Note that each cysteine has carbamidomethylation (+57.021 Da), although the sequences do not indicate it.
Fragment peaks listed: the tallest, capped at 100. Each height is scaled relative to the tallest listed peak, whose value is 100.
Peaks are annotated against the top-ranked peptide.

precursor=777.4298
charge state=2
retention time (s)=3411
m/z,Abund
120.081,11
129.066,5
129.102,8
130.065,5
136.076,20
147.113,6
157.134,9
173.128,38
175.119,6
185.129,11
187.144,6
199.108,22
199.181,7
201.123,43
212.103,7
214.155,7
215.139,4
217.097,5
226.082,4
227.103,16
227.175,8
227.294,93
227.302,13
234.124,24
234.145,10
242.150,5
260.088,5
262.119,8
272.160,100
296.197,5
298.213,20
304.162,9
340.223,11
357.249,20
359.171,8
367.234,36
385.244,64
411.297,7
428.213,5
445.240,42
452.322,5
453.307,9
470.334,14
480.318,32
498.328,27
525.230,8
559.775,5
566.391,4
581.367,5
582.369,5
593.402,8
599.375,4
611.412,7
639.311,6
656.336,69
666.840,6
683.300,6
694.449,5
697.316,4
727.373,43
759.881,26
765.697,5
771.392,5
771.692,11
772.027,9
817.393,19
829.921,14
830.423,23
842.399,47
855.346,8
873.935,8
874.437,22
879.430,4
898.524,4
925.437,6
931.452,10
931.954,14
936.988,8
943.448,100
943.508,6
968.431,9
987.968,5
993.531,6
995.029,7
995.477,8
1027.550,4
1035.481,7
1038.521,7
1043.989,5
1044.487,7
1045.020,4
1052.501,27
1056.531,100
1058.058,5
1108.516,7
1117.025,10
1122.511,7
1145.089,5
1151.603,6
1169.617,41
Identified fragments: 272.160 = b3, 1056.531 = y10, 943.448 = y9, 656.336 = y6, 385.244 = b4, 842.399 = y8, 201.123 = b2, 727.373 = y7, 445.240 = y4, 1169.617 = y11, 173.128 = a2, 367.234 = b4-H2O, 480.318 = b5-H2O, 498.328 = b5, 357.249 = a4, 298.213 = int. IAL, 470.334 = a5, 185.129 = int. IA, 234.145 = y2, 157.134 = int. IA-CO, 593.402 = b6-H2O, 227.175 = int. LL, 129.102 = y1-H2O, 1038.521 = y10-H2O, 199.181 = int. LL-CO, 212.103 = int. PN, 411.297 = int. IALL, 611.412 = b6, 1151.603 = y11-H2O, 925.437 = y9-H2O, 147.113 = y1, 187.144 = int. LT-CO, 639.311 = y6-NH3, 428.213 = y4-NH3, 694.449 = b7-H2O, 898.524 = b9, 215.139 = int. LT
Hits: {"SIALLLTDAPNPNSK": "confident"}
Modified residues: none
Molecular formula: C68H116N18O23
Intensity explained: 60%
Protein: Synaptopodin-2 (SYNPO2, Q9UMS6)
Species: Homo sapiens
Order taken from the database: S1-I2, P10-N11, P12-N13

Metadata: The sample analysed here came from Homo sapiens. Protease: trypsin. Note that the data were acquired on Orbitrap Exploris 480 with HCD fragmentation.